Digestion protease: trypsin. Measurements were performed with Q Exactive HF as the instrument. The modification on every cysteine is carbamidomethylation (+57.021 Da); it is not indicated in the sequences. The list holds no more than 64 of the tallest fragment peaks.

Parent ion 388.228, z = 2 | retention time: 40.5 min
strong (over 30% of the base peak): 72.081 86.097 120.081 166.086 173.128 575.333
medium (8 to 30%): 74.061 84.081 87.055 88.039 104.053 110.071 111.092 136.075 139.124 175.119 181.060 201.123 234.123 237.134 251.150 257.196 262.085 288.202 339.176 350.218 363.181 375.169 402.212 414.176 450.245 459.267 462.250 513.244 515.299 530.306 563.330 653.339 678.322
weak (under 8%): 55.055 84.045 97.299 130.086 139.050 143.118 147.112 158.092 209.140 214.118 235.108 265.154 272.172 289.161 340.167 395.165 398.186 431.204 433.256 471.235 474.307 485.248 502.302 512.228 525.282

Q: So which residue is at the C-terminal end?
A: That is arginine (R).

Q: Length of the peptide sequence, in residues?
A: The peptide has 7 residues.

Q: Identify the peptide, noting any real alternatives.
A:
* SILVMGR (probable, 95%)

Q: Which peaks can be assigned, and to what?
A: 72.081 -> immonium V | 86.097 -> immonium L/I | 104.053 -> immonium M | 158.092 -> y1-NH3 | 173.128 -> a2 | 175.119 -> y1 | 201.123 -> b2 | 363.181 -> y3 | 462.250 -> y4 | 575.333 -> y5

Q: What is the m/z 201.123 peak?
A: m/z 201.123 is labelled b2, which refers to the first 2 residues (SI), charge 1+.

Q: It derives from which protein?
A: glutamine--fructose-6-phosphate transaminase (isomerizing) (A0A3Q0KML9), residues 559 to 565.

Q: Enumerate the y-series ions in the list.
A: y1, y3, y4 and y5.